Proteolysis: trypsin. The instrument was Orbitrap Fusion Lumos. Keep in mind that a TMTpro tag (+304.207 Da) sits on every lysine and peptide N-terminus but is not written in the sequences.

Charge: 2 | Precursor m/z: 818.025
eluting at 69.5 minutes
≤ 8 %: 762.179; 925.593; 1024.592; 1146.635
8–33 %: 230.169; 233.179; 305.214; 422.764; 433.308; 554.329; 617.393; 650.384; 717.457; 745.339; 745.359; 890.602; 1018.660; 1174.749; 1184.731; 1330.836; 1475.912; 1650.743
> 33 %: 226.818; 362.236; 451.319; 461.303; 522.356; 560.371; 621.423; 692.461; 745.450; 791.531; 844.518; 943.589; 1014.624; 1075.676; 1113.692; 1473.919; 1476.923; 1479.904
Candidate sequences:
- GVVGQVVAVAK, 99%
Mods: only the fixed ones; Theoretical neutral mass: 1634.0376 Da; Backbone bonds with an ion: 10 of 10; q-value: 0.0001; Neutral mass: 1634.035 Da
Peaks accounted for: b6 = 844.518, y2 = 522.356, b5 = 745.450, b8 = 1014.624, b2 = 461.303, b7 = 943.589, y1 = 451.319, b3 = 560.371, y4 = 692.461, b9 = 1113.692, y5 = 791.531, y3 = 621.423, y8 = 1075.676, b1 = 362.236, b4 = 617.393, whole tag = 305.214, y6 = 890.602, a2 = 433.308, y9 = 1174.749, b10 = 1184.731, y7 = 1018.660, a5 = 717.457